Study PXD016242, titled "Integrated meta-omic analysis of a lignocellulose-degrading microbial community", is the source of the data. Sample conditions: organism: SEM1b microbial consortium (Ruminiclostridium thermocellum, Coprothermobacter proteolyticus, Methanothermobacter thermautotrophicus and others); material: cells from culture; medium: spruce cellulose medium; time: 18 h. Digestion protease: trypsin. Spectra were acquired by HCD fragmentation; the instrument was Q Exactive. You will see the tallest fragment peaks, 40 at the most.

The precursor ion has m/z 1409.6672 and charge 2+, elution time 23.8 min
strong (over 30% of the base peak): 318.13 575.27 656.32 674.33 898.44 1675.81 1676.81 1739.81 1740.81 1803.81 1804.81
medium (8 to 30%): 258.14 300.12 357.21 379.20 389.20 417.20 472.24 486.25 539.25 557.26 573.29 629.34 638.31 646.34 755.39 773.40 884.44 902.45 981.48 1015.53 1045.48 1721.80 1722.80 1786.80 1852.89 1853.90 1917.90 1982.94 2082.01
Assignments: 258.14 int VTG, 300.12 b3-18, 318.13 b3, 357.21 int VTGV, 379.20 y3, 389.20 a4, 417.20 b4, 557.26 b6-18, 575.27 b6, 629.34 y5, 646.34 a7, 656.32 b7-18, 674.33 b7, 755.39 b8-18, 773.40 b8, 884.44 b9-18, 898.44 y8, 981.48 y9-64, 1015.53 b10, 1045.48 y9, 1739.81 y16-64, 1740.81 y16-64 isotope, 1803.81 y16, 1804.81 y16 isotope, 1852.89 y17-64, 1853.90 y17-64 isotope
Peptide call: TTDVTGVVELPQGTEM(ox)VM(ox)PGDHITMK [very likely, 90%]
Mods: oxidation on M16 and oxidation on M18; Molecular formula: C118H196N30O43S3; Calculated mass: 2817.3235 Da; Precursor error: -1.3 ppm; Intensity explained: 75%; Bond coverage: 10 of 25; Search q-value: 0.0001; From protein: Elongation factor Tu (tuf, A3DJ00); Protein positions: 341-366; Species: Acetivibrio thermocellus